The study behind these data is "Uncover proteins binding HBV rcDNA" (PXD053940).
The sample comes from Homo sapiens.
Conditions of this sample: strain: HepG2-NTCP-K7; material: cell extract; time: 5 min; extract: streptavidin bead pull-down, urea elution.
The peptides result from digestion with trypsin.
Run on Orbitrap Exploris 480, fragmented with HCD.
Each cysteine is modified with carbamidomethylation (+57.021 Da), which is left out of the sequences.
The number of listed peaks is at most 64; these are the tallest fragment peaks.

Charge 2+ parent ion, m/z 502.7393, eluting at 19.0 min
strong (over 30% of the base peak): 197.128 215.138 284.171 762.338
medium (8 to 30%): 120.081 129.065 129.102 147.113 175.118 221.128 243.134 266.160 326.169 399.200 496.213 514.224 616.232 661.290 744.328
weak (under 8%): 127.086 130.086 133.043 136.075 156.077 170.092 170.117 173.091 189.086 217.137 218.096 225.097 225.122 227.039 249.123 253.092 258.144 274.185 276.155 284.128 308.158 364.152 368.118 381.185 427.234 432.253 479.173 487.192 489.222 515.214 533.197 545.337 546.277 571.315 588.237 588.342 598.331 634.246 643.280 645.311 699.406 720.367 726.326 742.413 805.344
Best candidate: EITFDDHK
Match confidence: 0.99
Modified residues: none | Molecular formula: C44H65N11O16 | Calculated mass: 1003.4611 Da | Precursor mass error: +3.0 ppm | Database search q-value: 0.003 | Measured neutral mass: 1003.464 Da | Peptide ends: one end was not made by the enzyme | Order taken from the database: E1-I2
What each peak is: {"imm(F)": 120.081, "y1-H2O": 129.102, "y1-NH3": 130.086, "y1": 147.113, "a2": 215.138, "internal-TF-CO": 221.128, "internal-DH-CO": 225.097, "b2-H2O": 225.122, "b2": 243.134, "internal-TF": 249.123, "internal-DH": 253.092, "y2-H2O": 266.160, "y2": 284.171, "b3-H2O": 326.169, "internal-DDH": 368.118, "y3-H2O": 381.185, "y3": 399.200, "internal-TFDD": 479.173, "y4-H2O": 496.213, "y4": 514.224, "y5-H2O": 643.280, "y5": 661.290, "y6-H2O": 744.328, "y6": 762.338}